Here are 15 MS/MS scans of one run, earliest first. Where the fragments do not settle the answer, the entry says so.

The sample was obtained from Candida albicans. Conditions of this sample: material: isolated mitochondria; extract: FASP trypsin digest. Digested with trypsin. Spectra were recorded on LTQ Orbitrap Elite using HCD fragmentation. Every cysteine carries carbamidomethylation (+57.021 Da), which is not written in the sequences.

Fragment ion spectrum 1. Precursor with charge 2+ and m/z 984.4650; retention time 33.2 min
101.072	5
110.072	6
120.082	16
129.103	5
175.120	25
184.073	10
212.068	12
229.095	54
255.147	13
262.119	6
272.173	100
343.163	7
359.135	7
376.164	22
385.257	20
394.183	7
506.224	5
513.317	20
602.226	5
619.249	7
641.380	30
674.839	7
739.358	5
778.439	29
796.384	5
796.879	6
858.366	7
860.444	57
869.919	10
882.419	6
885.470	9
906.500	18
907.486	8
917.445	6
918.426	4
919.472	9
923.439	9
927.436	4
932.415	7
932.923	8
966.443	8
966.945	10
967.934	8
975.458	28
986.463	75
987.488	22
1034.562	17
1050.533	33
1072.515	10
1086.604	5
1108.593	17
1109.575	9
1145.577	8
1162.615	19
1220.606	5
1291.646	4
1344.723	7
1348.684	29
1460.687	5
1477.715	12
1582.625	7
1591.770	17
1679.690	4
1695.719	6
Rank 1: NNFNEGEQQQHQQIPR at M+1 (0.99)
What each peak is: 101.072 = immonium Q, 110.072 = immonium H, 120.082 = immonium F, 175.120 = y1, 212.068 = b2-NH3, 229.095 = b2, 255.147 = y2-NH3, 262.119 = int NF, 272.173 = y2, 359.135 = b3-NH3, 376.164 = b3, 385.257 = y3, 394.183 = int QQH, 513.317 = y4, 602.226 = b5-NH3, 619.249 = b5, 641.380 = y5, 674.839 = y11++, 739.358 = y12++, 778.439 = y6, 796.384 = y13++, 796.879 = y13++ isotope, 869.919 = y14++, 906.500 = y7, 918.426 = y15-NH3++, 975.458 = parent-NH3++, 1034.562 = y8, 1145.577 = y9-NH3, 1162.615 = y9, 1291.646 = y10, 1348.684 = y11, 1460.687 = y12-NH3, 1477.715 = y12, 1591.770 = y13

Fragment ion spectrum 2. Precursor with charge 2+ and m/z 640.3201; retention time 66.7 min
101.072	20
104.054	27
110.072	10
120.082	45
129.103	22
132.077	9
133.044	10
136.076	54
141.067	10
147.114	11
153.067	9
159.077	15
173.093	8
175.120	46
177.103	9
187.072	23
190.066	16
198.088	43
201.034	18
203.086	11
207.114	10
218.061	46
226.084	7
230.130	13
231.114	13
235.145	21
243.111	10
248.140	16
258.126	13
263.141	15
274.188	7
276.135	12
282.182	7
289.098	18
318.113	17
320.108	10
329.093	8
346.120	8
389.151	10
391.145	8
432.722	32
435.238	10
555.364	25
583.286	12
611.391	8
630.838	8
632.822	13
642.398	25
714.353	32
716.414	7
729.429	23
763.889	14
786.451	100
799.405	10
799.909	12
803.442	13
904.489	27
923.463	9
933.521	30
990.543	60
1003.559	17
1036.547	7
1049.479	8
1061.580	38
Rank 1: GCAGFGSSPLAVR at M+1 (0.99)
What each peak is: 120.082 = immonium F, 133.044 = immonium C(cam), 175.120 = y1, 190.066 = a2, 218.061 = b2, 274.188 = y2, 276.135 = int AGF, 282.182 = int PLA, 289.098 = b3, 346.120 = b4, 555.364 = y5, 642.398 = y6, 729.429 = y7, 786.451 = y8, 933.521 = y9, 990.543 = y10, 1061.580 = y11

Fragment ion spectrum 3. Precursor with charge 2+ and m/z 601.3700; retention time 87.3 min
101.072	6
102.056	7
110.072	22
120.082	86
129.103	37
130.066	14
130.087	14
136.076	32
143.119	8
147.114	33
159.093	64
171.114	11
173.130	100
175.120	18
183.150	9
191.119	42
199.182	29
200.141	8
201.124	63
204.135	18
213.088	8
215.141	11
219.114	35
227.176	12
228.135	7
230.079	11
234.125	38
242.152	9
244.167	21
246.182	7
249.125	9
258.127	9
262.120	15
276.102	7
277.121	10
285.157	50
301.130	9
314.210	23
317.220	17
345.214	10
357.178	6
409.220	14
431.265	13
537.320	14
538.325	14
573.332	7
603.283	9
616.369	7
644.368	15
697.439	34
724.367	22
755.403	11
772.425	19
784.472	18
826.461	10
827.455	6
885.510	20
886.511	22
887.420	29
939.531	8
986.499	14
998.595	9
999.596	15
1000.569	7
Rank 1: SIIIQALDTPK at M+3 (0.90)
What each peak is: 101.072 = immonium Q, 129.103 = y1-H2O, 130.087 = y1-NH3, 147.114 = y1, 173.130 = a2, 201.124 = b2, 244.167 = y2, 314.210 = b3, 345.214 = y3, 538.325 = b5-NH3, 573.332 = y5, 644.368 = y6, 755.403 = y7-NH3, 772.425 = y7, 885.510 = y8, 886.511 = y8 isotope, 998.595 = y9, 999.596 = y9 isotope

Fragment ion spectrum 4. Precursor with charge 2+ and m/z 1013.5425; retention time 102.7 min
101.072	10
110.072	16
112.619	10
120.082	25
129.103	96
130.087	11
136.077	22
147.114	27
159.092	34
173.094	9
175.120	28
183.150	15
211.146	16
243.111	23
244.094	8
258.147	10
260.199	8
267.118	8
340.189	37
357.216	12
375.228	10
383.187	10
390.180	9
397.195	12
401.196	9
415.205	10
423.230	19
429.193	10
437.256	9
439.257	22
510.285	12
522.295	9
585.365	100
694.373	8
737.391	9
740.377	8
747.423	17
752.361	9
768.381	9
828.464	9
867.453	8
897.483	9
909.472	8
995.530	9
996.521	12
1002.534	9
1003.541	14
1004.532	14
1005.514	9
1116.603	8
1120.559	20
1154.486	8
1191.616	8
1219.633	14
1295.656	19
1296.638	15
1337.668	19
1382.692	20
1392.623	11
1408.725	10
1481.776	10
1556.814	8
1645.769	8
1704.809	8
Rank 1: KVNQFLSGELTASQVFEK at M+1 (0.90)
What each peak is: 101.072 = immonium Q, 120.082 = immonium F, 129.103 = y1-H2O, 130.087 = y1-NH3, 147.114 = y1, 211.146 = b2-NH3, 258.147 = y2-H2O, 423.230 = y3, 522.295 = y4, 737.391 = y6, 909.472 = y8, 1003.541 = b9, 1004.532 = parent-NH3++, 1005.514 = y9-NH3, 1116.603 = b10, 1191.616 = y11-NH3, 1295.656 = y12, 1408.725 = y13

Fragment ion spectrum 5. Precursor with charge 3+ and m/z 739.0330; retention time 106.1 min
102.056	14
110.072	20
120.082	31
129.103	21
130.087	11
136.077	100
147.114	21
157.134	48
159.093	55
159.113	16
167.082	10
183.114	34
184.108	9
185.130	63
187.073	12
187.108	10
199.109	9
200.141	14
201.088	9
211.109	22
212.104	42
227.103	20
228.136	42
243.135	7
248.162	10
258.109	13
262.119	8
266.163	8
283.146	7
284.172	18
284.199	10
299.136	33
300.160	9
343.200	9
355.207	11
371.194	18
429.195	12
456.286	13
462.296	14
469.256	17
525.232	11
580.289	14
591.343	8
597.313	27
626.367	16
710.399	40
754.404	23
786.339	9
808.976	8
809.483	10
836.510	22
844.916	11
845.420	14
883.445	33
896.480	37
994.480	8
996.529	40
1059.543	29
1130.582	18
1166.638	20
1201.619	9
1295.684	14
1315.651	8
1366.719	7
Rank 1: LNPNSPEFNAAYWIQNAHK at M+1 (0.85); LNPN(deam)SPEFNAAYWIQNAHK (0.10)
The 1 Da shift has two readings: isotope or deamidation.
What each peak is under the best match: 102.056 = immonium E, 110.072 = immonium H, 120.082 = immonium F, 129.103 = y1-H2O, 130.087 = y1-NH3, 136.077 = immonium Y, 147.114 = y1, 159.093 = immonium W, 184.108 = int NP-CO, 199.109 = int PE-CO, 200.141 = a2, 211.109 = b2-NH3, 212.104 = int NP, 227.103 = int PE, 228.136 = b2, 262.119 = int FN, 266.163 = y2-H2O, 284.172 = y2, 299.136 = int PNS, 355.207 = y3, 469.256 = y4, 525.232 = int PNSPE, 580.289 = y5-NH3, 597.313 = y5, 710.399 = y6, 844.916 = y14++, 845.420 = y14++ isotope, 896.480 = y7, 1059.543 = y8, 1130.582 = y9, 1201.619 = y10, 1315.651 = y11

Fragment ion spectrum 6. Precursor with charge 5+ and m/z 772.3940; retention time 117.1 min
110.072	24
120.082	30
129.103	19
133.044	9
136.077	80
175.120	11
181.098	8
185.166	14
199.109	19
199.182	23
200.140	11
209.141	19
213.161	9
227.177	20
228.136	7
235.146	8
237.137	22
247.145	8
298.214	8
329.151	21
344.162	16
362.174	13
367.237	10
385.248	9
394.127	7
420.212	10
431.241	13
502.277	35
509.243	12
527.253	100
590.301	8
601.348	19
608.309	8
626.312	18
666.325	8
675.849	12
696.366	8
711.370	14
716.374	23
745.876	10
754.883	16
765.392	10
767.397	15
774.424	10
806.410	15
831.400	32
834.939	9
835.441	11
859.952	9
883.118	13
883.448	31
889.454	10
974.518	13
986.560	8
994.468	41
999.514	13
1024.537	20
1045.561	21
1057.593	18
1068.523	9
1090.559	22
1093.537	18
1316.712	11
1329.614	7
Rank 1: HVGTGGYLLTHDVASPLKPTNEEFTVVYDDVAQQR at M+1 (0.95)
What each peak is: 110.072 = immonium H, 120.082 = immonium F, 136.077 = immonium Y, 175.120 = y1, 181.098 = int PT-H2O, 199.109 = int PT, 199.182 = int LL-CO, 209.141 = a2, 227.177 = int LL, 237.137 = b2, 394.127 = int YDD, 431.241 = y3, 502.277 = y4, 509.243 = b6, 601.348 = y5, 626.312 = b12++, 675.849 = b13++, 711.370 = b14++, 716.374 = y6, 745.876 = b15-H2O++, 754.883 = b15++, 767.397 = b8-H2O, 806.410 = b23+++, 831.400 = y7, 859.952 = b17++, 994.468 = y8, 1093.537 = y9

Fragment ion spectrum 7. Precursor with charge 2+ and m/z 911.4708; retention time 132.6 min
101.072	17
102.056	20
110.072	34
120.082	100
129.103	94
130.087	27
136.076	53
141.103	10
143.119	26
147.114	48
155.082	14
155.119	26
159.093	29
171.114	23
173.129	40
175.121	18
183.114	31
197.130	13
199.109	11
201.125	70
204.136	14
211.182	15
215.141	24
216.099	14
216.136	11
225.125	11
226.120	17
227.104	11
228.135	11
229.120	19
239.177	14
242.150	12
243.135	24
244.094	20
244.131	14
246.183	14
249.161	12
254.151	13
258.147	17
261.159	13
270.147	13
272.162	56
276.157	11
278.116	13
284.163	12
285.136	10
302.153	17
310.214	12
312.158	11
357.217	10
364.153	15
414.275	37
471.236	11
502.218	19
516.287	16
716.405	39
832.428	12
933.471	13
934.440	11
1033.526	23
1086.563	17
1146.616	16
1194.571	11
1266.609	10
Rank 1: TVAVTADQWMPMIEVK at M+3 (0.90)
What each peak is: 101.072 = immonium Q, 102.056 = immonium E, 129.103 = y1-H2O, 130.087 = y1-NH3, 147.114 = y1, 159.093 = immonium W, 173.129 = a2, 183.114 = b2-H2O, 201.125 = b2, 246.183 = y2, 254.151 = b3-H2O, 272.162 = b3, 357.217 = y3-H2O, 716.405 = y6, 1033.526 = y8

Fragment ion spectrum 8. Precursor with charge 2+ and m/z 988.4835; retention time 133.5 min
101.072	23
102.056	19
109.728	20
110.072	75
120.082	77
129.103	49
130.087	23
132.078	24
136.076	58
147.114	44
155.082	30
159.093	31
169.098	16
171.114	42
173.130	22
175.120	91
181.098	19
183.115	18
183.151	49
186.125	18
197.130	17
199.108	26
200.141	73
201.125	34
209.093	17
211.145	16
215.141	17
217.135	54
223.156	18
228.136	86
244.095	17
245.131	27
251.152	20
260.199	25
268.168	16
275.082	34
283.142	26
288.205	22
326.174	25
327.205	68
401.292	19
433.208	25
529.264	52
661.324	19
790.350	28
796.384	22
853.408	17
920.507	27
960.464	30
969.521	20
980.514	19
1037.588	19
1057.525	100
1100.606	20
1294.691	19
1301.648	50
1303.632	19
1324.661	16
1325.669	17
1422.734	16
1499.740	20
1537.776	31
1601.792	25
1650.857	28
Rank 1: NCVSADDLDDLNIEIIR at M+1 (0.65); none of these (0.35)
What each peak is: 102.056 = immonium E, 175.120 = y1, 275.082 = b2, 288.205 = y2, 401.292 = y3, 1100.606 = y9, 1601.792 = y14

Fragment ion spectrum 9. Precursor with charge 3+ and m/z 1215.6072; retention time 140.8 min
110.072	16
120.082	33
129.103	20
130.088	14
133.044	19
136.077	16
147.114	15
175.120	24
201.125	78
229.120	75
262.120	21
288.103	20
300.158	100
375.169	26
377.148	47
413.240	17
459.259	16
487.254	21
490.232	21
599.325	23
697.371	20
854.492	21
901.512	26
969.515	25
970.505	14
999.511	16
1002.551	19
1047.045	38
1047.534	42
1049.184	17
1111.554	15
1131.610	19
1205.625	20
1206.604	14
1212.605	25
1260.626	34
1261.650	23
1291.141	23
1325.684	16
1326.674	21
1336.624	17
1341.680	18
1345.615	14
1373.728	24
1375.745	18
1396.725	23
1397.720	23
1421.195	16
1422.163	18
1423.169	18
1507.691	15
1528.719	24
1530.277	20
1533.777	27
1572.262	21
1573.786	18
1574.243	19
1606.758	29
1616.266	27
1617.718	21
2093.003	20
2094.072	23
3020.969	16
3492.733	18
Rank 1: DIALSSGSACTSASLEPSYVLHALGADDALAHSSIR at M+2 (0.90)
What each peak is: 110.072 = immonium H, 133.044 = immonium C(cam), 136.077 = immonium Y, 175.120 = y1, 201.125 = a2, 229.120 = b2, 300.158 = b3, 413.240 = b4, 599.325 = y5, 697.371 = int PSYVLH, 854.492 = y8, 969.515 = y9, 1047.045 = y20++, 1111.554 = y21++, 1212.605 = y12, 1325.684 = y13, 1396.725 = y14, 1397.720 = y14 isotope, 1421.195 = y27++, 1528.719 = y30++, 1533.777 = y15, 1572.262 = y31++, 1606.758 = y32-H2O++

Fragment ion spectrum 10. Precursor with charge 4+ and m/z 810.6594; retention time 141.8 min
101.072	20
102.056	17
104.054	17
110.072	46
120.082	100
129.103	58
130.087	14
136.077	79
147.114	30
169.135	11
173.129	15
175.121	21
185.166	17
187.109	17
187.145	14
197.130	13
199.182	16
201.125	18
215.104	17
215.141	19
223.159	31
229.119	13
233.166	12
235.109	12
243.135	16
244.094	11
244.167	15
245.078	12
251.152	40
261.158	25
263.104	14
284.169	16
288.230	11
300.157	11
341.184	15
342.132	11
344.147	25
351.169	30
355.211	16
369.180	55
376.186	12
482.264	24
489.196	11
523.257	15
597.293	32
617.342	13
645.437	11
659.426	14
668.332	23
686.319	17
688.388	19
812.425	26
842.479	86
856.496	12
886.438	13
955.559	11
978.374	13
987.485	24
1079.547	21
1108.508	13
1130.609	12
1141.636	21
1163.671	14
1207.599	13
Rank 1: HLPVLVFNADKEFEPEDSAITSIYFDNK at M+1 (0.85); none of these (0.15)
What each peak is: 102.056 = immonium E, 110.072 = immonium H, 120.082 = immonium F, 129.103 = y1-H2O, 130.087 = y1-NH3, 136.077 = immonium Y, 147.114 = y1, 223.159 = a2, 251.152 = b2, 261.158 = y2, 342.132 = int PED, 376.186 = y3, 523.257 = y4, 659.426 = b6, 686.319 = y5, 886.438 = y7, 987.485 = y8

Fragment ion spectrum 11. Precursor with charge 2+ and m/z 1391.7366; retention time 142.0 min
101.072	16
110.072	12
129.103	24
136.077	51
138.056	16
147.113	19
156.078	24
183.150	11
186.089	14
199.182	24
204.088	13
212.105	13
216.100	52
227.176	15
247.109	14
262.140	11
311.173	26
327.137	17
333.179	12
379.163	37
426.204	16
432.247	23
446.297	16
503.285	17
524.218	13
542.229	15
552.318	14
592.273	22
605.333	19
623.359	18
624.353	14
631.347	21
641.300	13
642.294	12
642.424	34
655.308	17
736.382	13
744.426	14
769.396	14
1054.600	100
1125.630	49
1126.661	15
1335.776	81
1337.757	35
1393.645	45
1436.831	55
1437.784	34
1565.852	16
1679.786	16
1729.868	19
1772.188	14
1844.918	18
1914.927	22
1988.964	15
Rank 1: LISQYYVADYETPIAPNVLQAVADK at M+1 (0.99)
What each peak is: 101.072 = immonium Q, 129.103 = y1-H2O, 136.077 = immonium Y, 147.113 = y1, 199.182 = a2, 212.105 = int PN, 216.100 = int SQ, 227.176 = b2, 262.140 = y2, 311.173 = int PNV, 327.137 = int YY, 333.179 = y3, 379.163 = int SQY, 426.204 = int YYV, 432.247 = y4, 503.285 = y5, 542.229 = int SQYY, 552.318 = int PNVLQ, 605.333 = b5, 631.347 = y6, 744.426 = y7, 1054.600 = y10, 1125.630 = y11, 1335.776 = y13, 1436.831 = y14, 1565.852 = y15

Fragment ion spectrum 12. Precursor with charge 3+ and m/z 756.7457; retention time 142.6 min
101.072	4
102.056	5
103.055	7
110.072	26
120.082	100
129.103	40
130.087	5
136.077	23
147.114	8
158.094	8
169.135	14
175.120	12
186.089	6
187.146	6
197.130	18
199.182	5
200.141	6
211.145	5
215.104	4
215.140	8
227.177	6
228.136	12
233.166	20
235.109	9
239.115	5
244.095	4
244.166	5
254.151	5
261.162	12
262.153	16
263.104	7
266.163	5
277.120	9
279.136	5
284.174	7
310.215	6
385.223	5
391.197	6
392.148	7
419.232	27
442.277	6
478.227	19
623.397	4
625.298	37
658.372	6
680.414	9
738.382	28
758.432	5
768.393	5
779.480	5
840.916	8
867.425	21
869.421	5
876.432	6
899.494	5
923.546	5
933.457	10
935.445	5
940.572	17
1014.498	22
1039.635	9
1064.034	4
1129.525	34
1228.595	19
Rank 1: FIKPVLNAGVVDFEIFSESR at M+1 (0.99)
What each peak is: 102.056 = immonium E, 120.082 = immonium F, 158.094 = y1-NH3, 169.135 = int PV-CO, 175.120 = y1, 186.089 = int NA, 197.130 = int PV, 200.141 = int LN-CO, 215.104 = int VD, 228.136 = int LN, 233.166 = a2, 235.109 = int FS, 261.162 = b2, 262.153 = y2, 263.104 = int DF, 277.120 = int FE, 310.215 = int PVL, 391.197 = y3, 392.148 = int DFE, 442.277 = b8++, 478.227 = y4, 625.298 = y5, 738.382 = y6, 867.425 = y7, 923.546 = b9-NH3, 940.572 = b9, 1014.498 = y8, 1039.635 = b10, 1129.525 = y9, 1228.595 = y10

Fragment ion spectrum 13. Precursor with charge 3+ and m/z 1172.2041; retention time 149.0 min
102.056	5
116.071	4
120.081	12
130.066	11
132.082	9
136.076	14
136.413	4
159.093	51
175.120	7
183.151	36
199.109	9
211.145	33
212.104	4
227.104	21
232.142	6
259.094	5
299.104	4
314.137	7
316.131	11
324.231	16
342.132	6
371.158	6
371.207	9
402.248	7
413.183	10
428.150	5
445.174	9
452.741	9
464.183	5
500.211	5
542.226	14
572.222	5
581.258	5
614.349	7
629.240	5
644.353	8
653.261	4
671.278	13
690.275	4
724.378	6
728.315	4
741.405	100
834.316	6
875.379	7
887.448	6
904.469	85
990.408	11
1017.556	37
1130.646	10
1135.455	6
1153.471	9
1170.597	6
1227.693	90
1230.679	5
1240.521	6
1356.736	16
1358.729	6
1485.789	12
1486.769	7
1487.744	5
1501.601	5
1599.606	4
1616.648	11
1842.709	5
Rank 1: VGPTDEEFDYSFNDPEWEEPIIYPNQGLGR at M+1 (0.98)
What each peak is: 102.056 = immonium E, 120.081 = immonium F, 136.076 = immonium Y, 159.093 = immonium W, 175.120 = y1, 183.151 = int PI-CO, 199.109 = int PT, 211.145 = int PI, 212.104 = int PN, 227.104 = int PE, 232.142 = y2, 259.094 = int EE, 314.137 = int PTD, 316.131 = int EW, 324.231 = int PII, 342.132 = int DPE, 371.158 = int GPTD, 371.207 = y7++, 402.248 = y4, 413.183 = int PEW, 445.174 = int EWE, 452.741 = y8++, 464.183 = int SFND, 542.226 = int PEWE, 572.222 = int PTDEE, 581.258 = b6-H2O, 614.349 = y11++, 644.353 = y6, 724.378 = y7-NH3, 728.315 = b7, 741.405 = y7, 875.379 = b8, 887.448 = y8-NH3, 904.469 = y8, 990.408 = b9, 1017.556 = y9, 1130.646 = y10, 1135.455 = b10-H2O, 1153.471 = b10, 1227.693 = y11, 1240.521 = b11, 1356.736 = y12, 1485.789 = y13, 1599.606 = b14-NH3, 1616.648 = b14

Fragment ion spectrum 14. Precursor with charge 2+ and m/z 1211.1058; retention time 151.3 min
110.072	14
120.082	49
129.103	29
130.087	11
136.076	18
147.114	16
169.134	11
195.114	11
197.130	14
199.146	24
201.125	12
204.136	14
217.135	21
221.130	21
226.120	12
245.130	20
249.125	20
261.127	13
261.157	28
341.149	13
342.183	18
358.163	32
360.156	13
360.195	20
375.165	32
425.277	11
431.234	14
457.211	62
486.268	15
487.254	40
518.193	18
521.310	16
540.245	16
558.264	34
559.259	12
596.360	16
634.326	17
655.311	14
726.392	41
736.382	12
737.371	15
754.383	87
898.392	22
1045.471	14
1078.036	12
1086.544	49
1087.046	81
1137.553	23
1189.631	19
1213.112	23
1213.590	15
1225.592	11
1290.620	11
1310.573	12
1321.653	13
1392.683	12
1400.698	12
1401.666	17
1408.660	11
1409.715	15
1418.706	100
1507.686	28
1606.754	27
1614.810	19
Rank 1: TFPPFDTPVPPSPFENEFLNK at M+1 (0.90)
What each peak is: 120.082 = immonium F, 129.103 = y1-H2O, 130.087 = y1-NH3, 147.114 = y1, 221.130 = a2, 249.125 = b2, 261.157 = y2, 342.183 = int FPP, 360.156 = int PFD, 457.211 = int PPFD, 521.310 = y4, 558.264 = int PPFDT, 655.311 = int PPFDTP, 1078.036 = y19-NH3++, 1086.544 = y19++, 1087.046 = y19++ isotope, 1321.653 = y11, 1400.698 = y12-H2O, 1401.666 = y12-NH3, 1418.706 = y12

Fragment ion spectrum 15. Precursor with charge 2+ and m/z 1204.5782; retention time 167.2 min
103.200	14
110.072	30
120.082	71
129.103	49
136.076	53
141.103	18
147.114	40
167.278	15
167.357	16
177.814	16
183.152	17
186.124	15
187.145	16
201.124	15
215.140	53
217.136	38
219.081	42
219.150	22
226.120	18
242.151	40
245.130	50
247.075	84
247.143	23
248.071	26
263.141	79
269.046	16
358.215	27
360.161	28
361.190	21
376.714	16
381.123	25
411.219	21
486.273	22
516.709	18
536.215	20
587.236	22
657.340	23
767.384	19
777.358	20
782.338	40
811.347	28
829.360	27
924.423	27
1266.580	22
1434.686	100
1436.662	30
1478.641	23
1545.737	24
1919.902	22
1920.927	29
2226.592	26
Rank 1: DMLQPFLQ(deam)PAELIENDDFGSK (0.60); DMLQ(deam)PFLQPAELIENDDFGSK (0.05); DMLQPFLQPAELIENDDFGSK at M+1 (0.05); none of these (0.30)
The 1 Da shift has two readings: isotope or deamidation.
What each peak is under the best match: 120.082 = immonium F, 129.103 = y1-H2O, 147.114 = y1, 219.081 = a2, 247.075 = b2, 358.215 = int PFL, 360.161 = b3, 486.273 = int LQPF, 782.338 = y7, 1266.580 = y11, 1434.686 = y13, 1545.737 = y14-H2O, 1920.927 = y17